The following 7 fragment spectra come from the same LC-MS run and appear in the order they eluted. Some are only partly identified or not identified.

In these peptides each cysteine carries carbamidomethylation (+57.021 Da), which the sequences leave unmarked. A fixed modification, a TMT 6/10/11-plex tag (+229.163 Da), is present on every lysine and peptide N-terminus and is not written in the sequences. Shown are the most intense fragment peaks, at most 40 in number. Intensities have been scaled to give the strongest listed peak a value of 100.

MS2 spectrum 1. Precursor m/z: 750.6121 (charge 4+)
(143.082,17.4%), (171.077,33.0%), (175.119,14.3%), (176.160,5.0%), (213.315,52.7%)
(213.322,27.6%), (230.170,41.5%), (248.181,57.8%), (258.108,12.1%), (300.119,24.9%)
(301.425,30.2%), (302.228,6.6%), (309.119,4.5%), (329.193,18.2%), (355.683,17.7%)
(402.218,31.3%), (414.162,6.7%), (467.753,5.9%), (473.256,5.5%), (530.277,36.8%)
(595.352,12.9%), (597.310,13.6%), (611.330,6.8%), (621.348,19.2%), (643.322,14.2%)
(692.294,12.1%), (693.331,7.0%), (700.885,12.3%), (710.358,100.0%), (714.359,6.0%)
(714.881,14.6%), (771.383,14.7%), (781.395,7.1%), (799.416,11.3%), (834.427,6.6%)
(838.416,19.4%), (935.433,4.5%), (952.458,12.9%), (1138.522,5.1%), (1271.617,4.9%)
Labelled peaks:
175.12  y1
329.19  y3
402.22  b2
473.26  b3
530.28  b4
643.32  b5
714.36  b6
771.38  b7
621.35  b9 2+
799.42  b13 2+
597.31  y6-CH4SO
710.36  y7-CH4SO
781.40  y8-CH4SO
838.42  y9-CH4SO
952.46  y10-CH4SO
1138.52  y12-CH4SO
258.11  internal P[Oxidation]GS
300.12  internal GEP[Oxidation]
414.16  internal P[Oxidation]GEN
230.17  tag ion
Leading candidate: GDAGP[Oxidation]AGP[Oxidation]KGEP[Oxidation]GSP[Oxidation]GENGAP[Oxidation]GQM[Oxidation]GPR
Probability correct: 0.40
Close rivals: anything else, probability 0.60

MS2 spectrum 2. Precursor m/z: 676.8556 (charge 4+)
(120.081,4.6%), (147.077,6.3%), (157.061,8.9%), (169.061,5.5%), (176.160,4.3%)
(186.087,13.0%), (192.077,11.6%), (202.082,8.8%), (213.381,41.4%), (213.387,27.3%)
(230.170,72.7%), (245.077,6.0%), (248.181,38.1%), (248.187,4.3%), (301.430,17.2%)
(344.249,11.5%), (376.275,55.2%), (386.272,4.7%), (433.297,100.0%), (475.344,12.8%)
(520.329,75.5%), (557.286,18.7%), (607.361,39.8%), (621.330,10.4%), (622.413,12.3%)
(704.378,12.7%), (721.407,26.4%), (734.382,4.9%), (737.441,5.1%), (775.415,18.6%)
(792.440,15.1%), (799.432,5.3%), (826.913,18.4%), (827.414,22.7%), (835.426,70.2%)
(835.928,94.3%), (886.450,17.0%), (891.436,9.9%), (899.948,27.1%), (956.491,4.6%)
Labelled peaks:
376.28  y1
433.30  y2
520.33  y3
607.36  y4
721.41  y5
792.44  y6
386.27  b1
621.33  b8 2+
835.43  b12 2+
557.29  b12 3+
899.95  b13 2+
956.49  b14 2+
704.38  y5-NH3
775.42  y6-NH3
826.91  b12-NH3 2+
891.44  b13-NH3 2+
186.09  internal AN
202.08  internal NS
245.08  internal DE
230.17  tag ion
827.41  b12-NH3 2+ iso1
835.93  b12 2+ iso1
Leading candidate: RQAQQERDELADEIANSSGK with an M+1 precursor
Probability correct: 0.90
Close rivals: none in contention

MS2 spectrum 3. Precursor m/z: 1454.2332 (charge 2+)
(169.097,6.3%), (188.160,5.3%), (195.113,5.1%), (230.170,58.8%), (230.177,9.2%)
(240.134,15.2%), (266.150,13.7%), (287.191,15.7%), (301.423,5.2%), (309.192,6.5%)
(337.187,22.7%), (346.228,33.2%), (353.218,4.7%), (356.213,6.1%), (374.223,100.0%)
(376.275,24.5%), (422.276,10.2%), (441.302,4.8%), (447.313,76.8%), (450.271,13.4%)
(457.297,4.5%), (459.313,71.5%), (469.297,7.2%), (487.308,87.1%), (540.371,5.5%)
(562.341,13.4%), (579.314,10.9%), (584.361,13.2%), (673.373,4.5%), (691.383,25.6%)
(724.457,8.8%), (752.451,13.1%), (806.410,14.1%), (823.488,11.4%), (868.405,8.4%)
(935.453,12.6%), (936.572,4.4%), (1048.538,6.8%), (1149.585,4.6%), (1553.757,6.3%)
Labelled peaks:
376.28  y1
447.31  y2
562.34  y3
691.38  y4
806.41  y5
935.45  y6
1048.54  y7
1149.59  y8
287.19  b1
374.22  b2
487.31  b3
584.36  b4
752.45  b6
823.49  b7
936.57  b8
673.37  y4-H2O
356.21  b2-H2O
469.30  b3-H2O
346.23  a2
459.31  a3
724.46  a6
169.10  internal PA
195.11  internal PP
240.13  internal PAA
266.15  internal PPA
337.19  internal PPAA
353.22  internal PAAL
450.27  internal PPAAL
579.31  internal PPAALE
230.17  tag ion
Leading candidate: GSLPPAALESSDSTNTTIEDEDAK with an M+1 precursor
Probability correct: 0.85
Close rivals: GSLPPAALESSDSTN[Deamidated]TTIEDEDAK, probability 0.05

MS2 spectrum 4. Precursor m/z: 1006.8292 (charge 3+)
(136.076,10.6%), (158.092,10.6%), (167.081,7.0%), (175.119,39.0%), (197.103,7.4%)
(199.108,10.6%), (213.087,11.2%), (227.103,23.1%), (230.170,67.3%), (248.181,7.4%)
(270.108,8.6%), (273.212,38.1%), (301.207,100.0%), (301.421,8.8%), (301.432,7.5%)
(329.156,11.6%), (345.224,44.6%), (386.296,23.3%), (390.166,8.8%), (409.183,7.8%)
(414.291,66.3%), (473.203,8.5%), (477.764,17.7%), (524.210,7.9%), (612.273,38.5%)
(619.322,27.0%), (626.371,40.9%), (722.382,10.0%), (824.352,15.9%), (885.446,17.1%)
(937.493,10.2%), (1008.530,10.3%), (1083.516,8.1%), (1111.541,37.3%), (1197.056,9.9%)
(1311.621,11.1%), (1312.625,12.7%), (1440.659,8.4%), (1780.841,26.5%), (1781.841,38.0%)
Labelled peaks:
175.12  y1
345.22  y3
722.38  y6
885.45  y7
1111.54  y9
1311.62  y11
1440.66  y12
1780.84  y16
301.21  b1
414.29  b2
626.37  b4
477.76  b7 2+
619.32  b10 2+
158.09  y1-NH3
937.49  b7-NH3
1008.53  b8-NH3
273.21  a1
386.30  a2
199.11  internal EP-CO
213.09  internal PN[Deamidated]
227.10  internal EP
270.11  internal PN[Deamidated]G
329.16  internal N[Deamidated]GR
390.17  internal PEY
612.27  internal PN[Deamidated]GRDA
136.08  Imm-Y
230.17  tag ion
1312.63  y11 iso1
1781.84  y16 iso1
Leading candidate: ALPN[Deamidated]GRDAPDGPSVEAEPEYTFEGLR with an M+1 precursor
Probability correct: 0.90
Close rivals: none in contention

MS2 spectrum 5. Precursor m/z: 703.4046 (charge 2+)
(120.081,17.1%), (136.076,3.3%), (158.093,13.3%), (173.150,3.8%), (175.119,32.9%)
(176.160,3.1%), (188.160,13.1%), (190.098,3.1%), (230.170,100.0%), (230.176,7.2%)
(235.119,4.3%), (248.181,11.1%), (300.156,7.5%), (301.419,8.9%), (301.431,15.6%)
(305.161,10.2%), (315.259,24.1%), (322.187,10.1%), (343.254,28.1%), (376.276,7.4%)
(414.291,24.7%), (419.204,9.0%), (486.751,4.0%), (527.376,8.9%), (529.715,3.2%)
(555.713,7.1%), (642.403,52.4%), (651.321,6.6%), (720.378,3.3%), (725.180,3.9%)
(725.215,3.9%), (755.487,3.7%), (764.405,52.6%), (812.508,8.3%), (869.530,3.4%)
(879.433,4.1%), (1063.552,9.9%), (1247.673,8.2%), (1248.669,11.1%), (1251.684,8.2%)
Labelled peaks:
175.12  y1
322.19  y2
651.32  y6
764.41  y7
879.43  y8
1063.55  y10
343.25  b1
414.29  b2
527.38  b3
642.40  b4
755.49  b5
812.51  b6
869.53  b7
158.09  y1-NH3
305.16  y2-NH3
419.20  y3-NH3
315.26  a1
300.16  internal ALD
120.08  Imm-F
230.17  tag ion
Leading candidate: LALDLGGTNFR
Probability correct: 0.99
Close rivals: none in contention

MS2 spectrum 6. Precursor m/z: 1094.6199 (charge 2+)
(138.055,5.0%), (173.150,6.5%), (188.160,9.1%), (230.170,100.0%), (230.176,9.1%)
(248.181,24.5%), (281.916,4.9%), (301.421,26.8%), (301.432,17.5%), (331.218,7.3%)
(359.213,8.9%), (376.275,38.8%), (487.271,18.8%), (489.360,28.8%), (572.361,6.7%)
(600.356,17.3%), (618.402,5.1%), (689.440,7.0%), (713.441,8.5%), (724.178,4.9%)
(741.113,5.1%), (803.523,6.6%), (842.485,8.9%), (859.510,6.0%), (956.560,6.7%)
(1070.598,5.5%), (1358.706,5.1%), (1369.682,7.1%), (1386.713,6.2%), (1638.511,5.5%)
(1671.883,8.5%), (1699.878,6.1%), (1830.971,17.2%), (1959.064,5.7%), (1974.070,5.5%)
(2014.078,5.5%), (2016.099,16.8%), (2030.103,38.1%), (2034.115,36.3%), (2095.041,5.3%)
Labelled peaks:
376.28  y1
489.36  y2
618.40  y3
689.44  y4
359.21  b1
487.27  b2
600.36  b3
713.44  b4
842.49  b5
331.22  a1
572.36  a3
230.17  tag ion
Leading candidate: EQLLEREEEIAELK with an M+1 precursor
Probability correct: 0.99
Close rivals: none in contention

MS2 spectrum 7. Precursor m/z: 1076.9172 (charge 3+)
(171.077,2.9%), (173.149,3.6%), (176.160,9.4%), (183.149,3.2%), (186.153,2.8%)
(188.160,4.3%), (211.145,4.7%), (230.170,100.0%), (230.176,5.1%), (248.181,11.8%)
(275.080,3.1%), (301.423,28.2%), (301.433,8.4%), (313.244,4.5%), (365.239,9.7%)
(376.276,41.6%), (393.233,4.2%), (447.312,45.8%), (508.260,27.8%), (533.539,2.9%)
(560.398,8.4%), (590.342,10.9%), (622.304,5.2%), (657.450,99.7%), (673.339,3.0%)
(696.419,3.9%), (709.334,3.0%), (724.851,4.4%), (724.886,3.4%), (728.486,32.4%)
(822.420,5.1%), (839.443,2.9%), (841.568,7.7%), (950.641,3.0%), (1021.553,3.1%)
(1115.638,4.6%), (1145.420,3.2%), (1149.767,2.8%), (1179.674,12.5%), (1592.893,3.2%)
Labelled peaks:
376.28  y1
447.31  y2
560.40  y3
657.45  y4
728.49  y5
841.57  y6
1115.64  y8
393.23  b1
508.26  b2
622.30  b3
709.33  b4
822.42  b5
1179.67  b6
590.34  b6 2+
696.42  b8 2+
1592.89  b10
365.24  a1
183.15  internal PL-CO
211.15  internal PL
275.08  internal NC
230.17  tag ion
Leading candidate: YDNSLKIVSNASCTTNCLAPLAK with an M+1 precursor
Probability correct: 0.90
Close rivals: YDNSLKIVSN[Deamidated]ASCTTNCLAPLAK, probability 0.05

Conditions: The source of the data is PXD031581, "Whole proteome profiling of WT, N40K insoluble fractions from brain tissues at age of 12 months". Sample origin: Mus musculus. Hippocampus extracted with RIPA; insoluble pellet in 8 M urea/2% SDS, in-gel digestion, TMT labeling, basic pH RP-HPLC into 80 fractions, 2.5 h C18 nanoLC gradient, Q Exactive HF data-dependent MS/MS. Conditions of this sample: run type: fraction series; material: hippocampus; time: 12 months of age; extract: RIPA-insoluble fraction (8 M urea, 2% SDS); tmt mix: wild type and N40K transgenic; fraction: 25. Proteolysis: trypsin. The fragmentation method was HCD, and the measurements were made on Q Exactive HF.